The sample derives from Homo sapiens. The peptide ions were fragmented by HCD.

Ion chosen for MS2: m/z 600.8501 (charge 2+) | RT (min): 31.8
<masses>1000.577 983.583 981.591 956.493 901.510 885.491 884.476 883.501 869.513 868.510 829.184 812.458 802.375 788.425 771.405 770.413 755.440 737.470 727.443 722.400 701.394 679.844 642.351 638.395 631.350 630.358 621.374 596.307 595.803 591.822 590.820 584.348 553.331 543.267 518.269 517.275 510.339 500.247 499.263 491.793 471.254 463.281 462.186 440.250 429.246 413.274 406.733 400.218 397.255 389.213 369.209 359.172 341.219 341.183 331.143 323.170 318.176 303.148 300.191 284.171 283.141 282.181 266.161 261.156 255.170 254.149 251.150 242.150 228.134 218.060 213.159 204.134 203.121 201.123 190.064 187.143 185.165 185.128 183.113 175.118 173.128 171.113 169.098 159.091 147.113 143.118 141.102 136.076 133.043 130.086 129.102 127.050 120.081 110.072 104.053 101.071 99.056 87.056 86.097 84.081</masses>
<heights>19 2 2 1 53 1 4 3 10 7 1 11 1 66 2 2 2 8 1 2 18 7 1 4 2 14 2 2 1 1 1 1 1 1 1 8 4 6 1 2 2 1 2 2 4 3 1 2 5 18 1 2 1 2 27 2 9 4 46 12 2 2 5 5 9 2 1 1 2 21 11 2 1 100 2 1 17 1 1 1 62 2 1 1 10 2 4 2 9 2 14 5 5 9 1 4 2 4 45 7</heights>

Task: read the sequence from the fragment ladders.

The precursor, m/z 600.8501 with charge state 2+, has neutral mass 1199.686 Da.

y ions: C-terminus first, starting mass water plus a proton (19.018):
y1 147.113: +128.095 = K
y2 261.156: +114.043 = N
y3 318.176: +57.020 = G
y4 389.213: +71.037 = A
y5 517.275: +128.062 = Q
y6 630.358: +113.083 = L/I
y7 701.394: +71.036 = A
y8 788.425: +87.031 = S
y9 901.510: +113.085 = L/I
y10 1000.577: +99.067 = V
Intact peptide (MH+) less the final y ion: 200.12 = maybe L/I + S, or T + V; order not shown

For the b series, read from the N-terminus and start from a proton (1.007):
b2 201.123: +200.116 = maybe L/I + S, or T + V; order not shown
b3 300.191: +99.068 = V
b4 413.274: +113.083 = L/I

Combined: (200.116 Da)VLSALQAGNK. These steps give only the mass of each gap. L = Leu or Ile.

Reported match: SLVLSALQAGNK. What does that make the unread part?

SL accounts for the 200.116 gap (calc. 200.116).
Total: 1199.687 Da calculated, 1199.686 Da from the precursor.

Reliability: 0.99
Fragment assignments: {"201.12": "b2", "788.43": "y8", "173.13": "a2", "901.51": "y9", "300.19": "b3", "86.10": "imm(L/I)", "1000.58": "y10", "701.39": "y7", "389.21": "y4", "185.17": "LV-CO internal", "129.10": "y1-H2O", "630.36": "y6", "213.16": "LV internal", "147.11": "y1", "318.18": "y3", "517.28": "y5", "84.08": "imm(K-NH3)", "500.25": "y5-NH3", "261.16": "y2", "87.06": "imm(N)", "101.07": "imm(Q)", "884.48": "y9-NH3", "413.27": "b4", "883.50": "y9-H2O", "282.18": "b3-H2O", "130.09": "y1-NH3", "770.41": "y8-H2O", "771.41": "y8-NH3", "400.22": "SALQ internal", "491.79": "y10-H2O++", "185.13": "AL internal", "183.11": "b2-H2O", "242.15": "LQ internal", "553.33": "b6-H2O"}
Apparently also in the isolation window: C[Carbamidomethyl]GLMVQLLHK/2 at m/z 599.82, with b2 218.06, y2 284.17, b3 331.14, y3 397.26, b4 462.19, y4 510.34, y5 638.40, y6 737.47, y7 868.51, y8 981.59